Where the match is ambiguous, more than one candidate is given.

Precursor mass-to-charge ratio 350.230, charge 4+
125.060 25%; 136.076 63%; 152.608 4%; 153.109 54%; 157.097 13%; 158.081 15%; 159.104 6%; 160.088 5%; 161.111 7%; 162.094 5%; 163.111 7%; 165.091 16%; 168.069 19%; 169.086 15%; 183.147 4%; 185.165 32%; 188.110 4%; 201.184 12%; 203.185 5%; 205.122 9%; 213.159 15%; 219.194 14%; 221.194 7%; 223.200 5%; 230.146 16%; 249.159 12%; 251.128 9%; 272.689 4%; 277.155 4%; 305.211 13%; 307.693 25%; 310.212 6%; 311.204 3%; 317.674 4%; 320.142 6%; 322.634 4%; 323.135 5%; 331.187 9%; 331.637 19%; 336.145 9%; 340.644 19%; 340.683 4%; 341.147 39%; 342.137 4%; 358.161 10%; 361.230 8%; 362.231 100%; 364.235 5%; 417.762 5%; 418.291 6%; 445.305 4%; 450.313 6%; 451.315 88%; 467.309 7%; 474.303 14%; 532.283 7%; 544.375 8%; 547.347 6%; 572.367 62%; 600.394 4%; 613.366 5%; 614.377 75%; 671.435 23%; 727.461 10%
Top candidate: (+304.21)-GPLVIYK(+304.21)
Conf.: near certain, 99%
Mods: an iTRAQ 8-plex tag on the N-terminus and an iTRAQ 8-plex tag on K7
Formula: C53[13C]14H112N14[15N]2O15
Calculated mass: 1396.8903 Da
Explained intensity: 52%
Bond coverage: 5 of 6
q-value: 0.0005
Peak assignments:
- 136.076: immonium Y
- 185.165: int. LV-CO
- 213.159: int. LV
- 249.159: int. IY-CO
- 277.155: int. IY
- 305.211: cleaved tag
- 307.693: y2^2+
- 310.212: int. PLV
- 362.231: b1
- 364.235: y3^2+
- 451.315: y1
- 544.375: a3
- 572.367: b3
- 614.377: y2
- 671.435: b4
- 727.461: y3

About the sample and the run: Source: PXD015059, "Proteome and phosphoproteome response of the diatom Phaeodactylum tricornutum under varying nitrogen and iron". This one is from Phaeodactylum tricornutum. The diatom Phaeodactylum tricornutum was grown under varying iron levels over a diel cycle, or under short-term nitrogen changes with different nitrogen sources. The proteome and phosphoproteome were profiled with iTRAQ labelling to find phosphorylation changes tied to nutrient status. Sample conditions: material: cells. Proteins were digested with trypsin. Spectra from LTQ Orbitrap Velos.